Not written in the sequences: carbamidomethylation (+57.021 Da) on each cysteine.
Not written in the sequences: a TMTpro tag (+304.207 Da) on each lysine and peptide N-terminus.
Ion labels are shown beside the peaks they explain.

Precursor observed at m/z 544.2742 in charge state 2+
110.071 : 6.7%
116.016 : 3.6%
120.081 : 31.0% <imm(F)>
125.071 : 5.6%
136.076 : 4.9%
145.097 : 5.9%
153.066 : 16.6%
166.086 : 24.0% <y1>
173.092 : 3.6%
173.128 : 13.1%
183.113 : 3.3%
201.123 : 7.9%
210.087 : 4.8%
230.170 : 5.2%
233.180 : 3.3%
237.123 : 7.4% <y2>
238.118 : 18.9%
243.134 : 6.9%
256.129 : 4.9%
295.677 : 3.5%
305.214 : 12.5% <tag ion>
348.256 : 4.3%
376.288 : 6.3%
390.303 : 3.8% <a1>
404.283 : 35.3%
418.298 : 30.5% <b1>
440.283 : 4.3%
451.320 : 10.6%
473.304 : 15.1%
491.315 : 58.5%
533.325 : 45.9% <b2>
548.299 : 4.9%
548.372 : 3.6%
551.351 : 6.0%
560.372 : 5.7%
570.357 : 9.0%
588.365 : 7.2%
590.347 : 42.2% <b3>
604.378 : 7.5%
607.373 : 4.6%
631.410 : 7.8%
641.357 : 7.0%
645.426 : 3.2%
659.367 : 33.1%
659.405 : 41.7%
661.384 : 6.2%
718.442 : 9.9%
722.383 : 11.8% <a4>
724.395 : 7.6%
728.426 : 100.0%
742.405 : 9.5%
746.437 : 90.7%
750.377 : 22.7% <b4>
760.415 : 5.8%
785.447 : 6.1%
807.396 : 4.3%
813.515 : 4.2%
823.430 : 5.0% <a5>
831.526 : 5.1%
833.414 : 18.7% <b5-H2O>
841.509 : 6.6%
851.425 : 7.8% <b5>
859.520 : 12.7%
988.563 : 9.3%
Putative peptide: LDGCTAF (confidence 99%)
Modified residues: only the fixed ones
Mass error: -0.2 ppm
Intensity explained: 28%
Backbone bonds with an ion: 6 of 6
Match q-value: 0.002
Measured neutral mass: 1086.534 Da
Specificity: one end was not made by the enzyme

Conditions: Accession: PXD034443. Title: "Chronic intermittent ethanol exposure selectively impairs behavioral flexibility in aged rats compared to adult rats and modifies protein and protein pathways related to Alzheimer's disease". Sample organism: Rattus norvegicus. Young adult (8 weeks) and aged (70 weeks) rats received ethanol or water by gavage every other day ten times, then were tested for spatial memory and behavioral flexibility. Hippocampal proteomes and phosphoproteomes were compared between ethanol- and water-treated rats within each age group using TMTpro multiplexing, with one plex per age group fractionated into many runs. The sample: material: hippocampus; time: aged (70 weeks old at start); tmt mix: ethanol gavage and water gavage rats; fraction: 21. The sample was digested using trypsin. Measurements were performed with Q Exactive HF as the instrument.